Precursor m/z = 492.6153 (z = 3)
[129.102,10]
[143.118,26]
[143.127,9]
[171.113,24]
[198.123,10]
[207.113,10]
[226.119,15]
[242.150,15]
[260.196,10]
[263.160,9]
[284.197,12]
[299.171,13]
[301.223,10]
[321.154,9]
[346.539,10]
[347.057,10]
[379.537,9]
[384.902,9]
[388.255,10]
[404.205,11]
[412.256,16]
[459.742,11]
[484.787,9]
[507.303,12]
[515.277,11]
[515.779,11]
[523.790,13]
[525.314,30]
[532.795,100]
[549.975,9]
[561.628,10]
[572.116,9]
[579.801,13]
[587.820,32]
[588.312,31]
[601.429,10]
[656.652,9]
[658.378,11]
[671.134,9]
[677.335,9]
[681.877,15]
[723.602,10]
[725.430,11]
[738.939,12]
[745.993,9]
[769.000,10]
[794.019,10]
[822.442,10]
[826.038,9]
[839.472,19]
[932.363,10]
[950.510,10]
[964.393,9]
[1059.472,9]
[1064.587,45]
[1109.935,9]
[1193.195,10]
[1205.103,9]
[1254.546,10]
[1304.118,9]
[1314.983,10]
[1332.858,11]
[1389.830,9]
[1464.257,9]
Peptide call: LGLQPQNTVHQLK, probability 0.99
Modified residues: none
Calculated monoisotopic mass: 1474.8256 Da
Source protein: Uncharacterized protein (CHLRE_16g677000v5, A0A2K3CVB0)
Position in protein: 30-42
Protein's organism: Chlamydomonas reinhardtii
Neutral mass: 1474.824 Da
Residues whose order the peaks leave open: P5-Q6, T8-V9, L12-K13
Annotation:
[129.102,10] "y(1)-H2O"
[143.118,26] "a(2)"
[143.127,9] "?"
[171.113,24] "b(2)"
[198.123,10] "int. QP-CO"
[207.113,10] "?"
[226.119,15] "int. QP"
[242.150,15] "int. LQ"
[260.196,10] "y(2)"
[263.160,9] "y(4)^2"
[284.197,12] "b(3)"
[299.171,13] "int. GLQ"
[301.223,10] "?"
[321.154,9] "?"
[346.539,10] "?"
[347.057,10] "?"
[379.537,9] "?"
[384.902,9] "?"
[388.255,10] "y(3)"
[404.205,11] "?"
[412.256,16] "b(4)"
[459.742,11] "?"
[484.787,9] "?"
[507.303,12] "y(4)-H2O"
[515.277,11] "?"
[515.779,11] "?"
[523.790,13] "y(9)-H2O^2"
[525.314,30] "y(4)"
[532.795,100] "y(9)^2"
[549.975,9] "?"
[561.628,10] "?"
[572.116,9] "?"
[579.801,13] "?"
[587.820,32] "y(10)-H2O^2"
[588.312,31] "y(10)-NH3^2"
[601.429,10] "?"
[656.652,9] "?"
[658.378,11] "?"
[671.134,9] "?"
[677.335,9] "int. PQNTVH"
[681.877,15] "y(12)^2"
[723.602,10] "?"
[725.430,11] "y(6)"
[738.939,12] "?"
[745.993,9] "?"
[769.000,10] "?"
[794.019,10] "?"
[822.442,10] "y(7)-NH3"
[826.038,9] "?"
[839.472,19] "y(7)"
[932.363,10] "?"
[950.510,10] "y(8)-NH3"
[964.393,9] "?"
[1059.472,9] "?"
[1064.587,45] "y(9)"
[1109.935,9] "?"
[1193.195,10] "?"
[1205.103,9] "?"
[1254.546,10] "?"
[1304.118,9] "?"
[1314.983,10] "?"
[1332.858,11] "?"
[1389.830,9] "?"
[1464.257,9] "?"

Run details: organism=Chlamydomonas reinhardtii. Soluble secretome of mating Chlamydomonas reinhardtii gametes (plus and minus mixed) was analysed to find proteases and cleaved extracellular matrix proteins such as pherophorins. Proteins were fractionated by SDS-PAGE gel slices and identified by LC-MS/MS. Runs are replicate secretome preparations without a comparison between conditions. Conditions of this sample: material: soluble secretome of mating gametes; extract: SDS-PAGE gel slice, tryptic digest. The sample was digested using trypsin. Instrument | Orbitrap Fusion.